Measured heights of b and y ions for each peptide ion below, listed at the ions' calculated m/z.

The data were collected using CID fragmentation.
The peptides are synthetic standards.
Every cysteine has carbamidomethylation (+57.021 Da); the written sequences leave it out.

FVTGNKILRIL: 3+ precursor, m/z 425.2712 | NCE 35
132.102 (0.001) = y(1) / 201.147 (0.001) = y(3) 2+ / 245.186 (0.001) = y(2) / 247.144 (0.085) = b(2)
257.689 (0.001) = y(4) 2+ / 314.231 (0.017) = y(5) 2+ / 324.179 (0.001) = b(6) 2+ / 348.192 (0.006) = b(3)
378.279 (0.001) = y(6) 2+ / 380.721 (0.006) = b(7) 2+ / 401.287 (0.010) = y(3) / 435.300 (0.003) = y(7) 2+
437.263 (0.001) = b(8) 2+ / 463.811 (0.031) = y(8) 2+ / 514.335 (1.000) = y(9) 2+ / 514.371 (1.000) = y(4)
519.256 (0.002) = b(5) / 563.869 (0.029) = y(10) 2+ / 571.856 (0.004) = b(10) 2+ / 627.455 (0.009) = y(5)
647.351 (0.008) = b(6) / 755.550 (0.001) = y(6) / 760.435 (0.001) = b(7)

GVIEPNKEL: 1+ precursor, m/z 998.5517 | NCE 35
389.239 (0.078) = y(3) / 399.224 (0.014) = b(4) / 496.277 (0.011) = b(5) / 503.282 (0.022) = y(4)
600.335 (1.000) = y(5) / 610.320 (0.032) = b(6) / 729.378 (0.111) = y(6) / 738.414 (0.099) = b(7)
842.462 (0.122) = y(7) / 867.457 (0.700) = b(8) / 941.530 (0.005) = y(8)

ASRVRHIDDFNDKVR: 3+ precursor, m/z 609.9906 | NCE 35
175.119 (0.039) = y(1) / 274.187 (0.017) = y(2) / 285.677 (0.016) = b(5) 2+ / 315.178 (0.028) = b(3)
316.180 (0.022) = y(5) 2+ / 354.207 (0.024) = b(6) 2+ / 389.714 (0.052) = y(6) 2+ / 402.282 (0.499) = y(3)
410.749 (0.067) = b(7) 2+ / 414.246 (0.016) = b(4) / 447.227 (0.041) = y(7) 2+ / 468.262 (1.000) = b(8) 2+
504.741 (0.022) = y(8) 2+ / 517.309 (0.206) = y(4) / 525.776 (0.891) = b(9) 2+ / 561.283 (0.039) = y(9) 2+
570.347 (0.065) = b(5) / 599.310 (0.194) = b(10) 2+ / 631.352 (0.062) = y(5) / 656.331 (0.047) = b(11) 2+
707.406 (0.026) = b(6) / 707.863 (0.026) = y(11) 2+ / 713.845 (0.993) = b(12) 2+ / 757.397 (0.038) = y(12) 2+
778.421 (0.614) = y(6) / 820.490 (0.020) = b(7) / 827.426 (0.172) = b(14) 2+ / 835.448 (0.020) = y(13) 2+
893.448 (0.362) = y(7) / 935.517 (0.022) = b(8) / 1008.474 (0.069) = y(8) / 1050.544 (0.021) = b(9)
1121.559 (0.021) = y(9) / 1258.617 (0.025) = y(10) / 1311.655 (0.003) = b(11)

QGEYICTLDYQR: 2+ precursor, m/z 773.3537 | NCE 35
303.178 (0.038) = y(2) / 315.130 (0.059) = b(3) / 398.203 (0.001) = y(6) 2+ / 466.241 (0.249) = y(3)
478.193 (0.052) = b(4) / 478.219 (0.052) = y(7) 2+ / 534.761 (0.017) = y(8) 2+ / 581.268 (0.432) = y(4)
591.277 (0.114) = b(5) / 616.292 (0.037) = y(9) 2+ / 680.814 (0.009) = y(10) 2+ / 694.352 (0.188) = y(5)
709.324 (0.021) = y(11) 2+ / 751.308 (0.048) = b(6) / 795.400 (0.314) = y(6) / 852.356 (0.017) = b(7)
955.430 (1.000) = y(7) / 965.440 (0.047) = b(8) / 1068.514 (0.233) = y(8) / 1080.467 (0.067) = b(9)
1231.578 (0.146) = y(9) / 1243.530 (0.019) = b(10) / 1360.620 (0.017) = y(10) / 1371.589 (0.020) = b(11)
1417.642 (0.010) = y(11)

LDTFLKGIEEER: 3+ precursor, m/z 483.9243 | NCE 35
175.119 (0.011) = y(1) / 217.106 (0.003) = y(3) 2+ / 229.118 (0.123) = b(2) / 281.627 (0.012) = y(4) 2+
304.162 (0.018) = y(2) / 330.166 (0.022) = b(3) / 338.169 (0.004) = y(5) 2+ / 359.710 (0.003) = b(6) 2+
366.680 (0.007) = y(6) 2+ / 388.221 (0.001) = b(7) 2+ / 430.727 (0.086) = y(7) 2+ / 433.204 (0.028) = y(3)
444.763 (0.016) = b(8) 2+ / 487.269 (0.052) = y(8) 2+ / 509.284 (0.006) = b(9) 2+ / 560.803 (0.160) = y(9) 2+
562.247 (0.095) = y(4) / 573.806 (0.005) = b(10) 2+ / 590.318 (0.012) = b(5) / 611.327 (1.000) = y(10) 2+
668.841 (0.197) = y(11) 2+ / 675.331 (0.001) = y(5) / 718.413 (0.003) = b(6) / 732.352 (0.027) = y(6)
775.435 (0.007) = b(7) / 860.447 (0.001) = y(7) / 888.519 (0.005) = b(8) / 973.531 (0.001) = y(8)
1017.562 (0.001) = b(9)

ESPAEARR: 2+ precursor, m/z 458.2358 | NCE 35
175.119 (0.161) = y(1) / 217.082 (0.149) = b(2) / 266.154 (0.001) = y(4) 2+ / 331.220 (0.032) = y(2)
350.198 (1.000) = y(6) 2+ / 371.180 (0.001) = b(7) 2+ / 385.172 (0.099) = b(4) / 402.257 (0.101) = y(3)
514.214 (0.015) = b(5) / 585.251 (0.004) = b(6) / 602.337 (0.001) = y(5) / 699.390 (0.030) = y(6)
741.353 (0.173) = b(7) / 786.422 (0.004) = y(7)